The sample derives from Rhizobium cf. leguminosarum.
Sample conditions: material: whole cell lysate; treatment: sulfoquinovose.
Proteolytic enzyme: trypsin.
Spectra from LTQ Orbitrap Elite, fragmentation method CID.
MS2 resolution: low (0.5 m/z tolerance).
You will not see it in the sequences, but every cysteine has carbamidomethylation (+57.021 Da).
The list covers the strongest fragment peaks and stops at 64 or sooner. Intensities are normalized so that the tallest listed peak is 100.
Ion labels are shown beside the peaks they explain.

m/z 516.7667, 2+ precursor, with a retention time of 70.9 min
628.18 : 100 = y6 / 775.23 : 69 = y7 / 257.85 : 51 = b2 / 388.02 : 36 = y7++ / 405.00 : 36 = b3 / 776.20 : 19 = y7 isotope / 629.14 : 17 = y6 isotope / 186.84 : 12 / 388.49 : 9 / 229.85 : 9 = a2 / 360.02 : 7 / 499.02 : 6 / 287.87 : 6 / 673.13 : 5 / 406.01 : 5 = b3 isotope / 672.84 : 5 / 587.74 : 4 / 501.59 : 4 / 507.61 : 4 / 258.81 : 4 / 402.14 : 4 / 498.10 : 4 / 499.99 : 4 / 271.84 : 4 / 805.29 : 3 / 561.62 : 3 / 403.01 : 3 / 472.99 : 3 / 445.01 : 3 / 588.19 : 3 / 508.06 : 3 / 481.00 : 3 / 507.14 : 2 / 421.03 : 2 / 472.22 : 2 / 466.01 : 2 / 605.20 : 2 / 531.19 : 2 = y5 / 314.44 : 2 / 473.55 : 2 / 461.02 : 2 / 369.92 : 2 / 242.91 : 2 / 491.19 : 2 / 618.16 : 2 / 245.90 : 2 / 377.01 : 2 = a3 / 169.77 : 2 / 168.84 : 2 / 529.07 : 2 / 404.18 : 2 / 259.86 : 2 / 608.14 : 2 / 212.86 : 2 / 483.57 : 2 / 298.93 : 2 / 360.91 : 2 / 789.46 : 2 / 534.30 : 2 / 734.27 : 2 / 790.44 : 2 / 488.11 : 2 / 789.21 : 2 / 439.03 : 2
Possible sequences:
1. AWFPDIAGR, probability 0.65
Observed mass: 1031.519 Da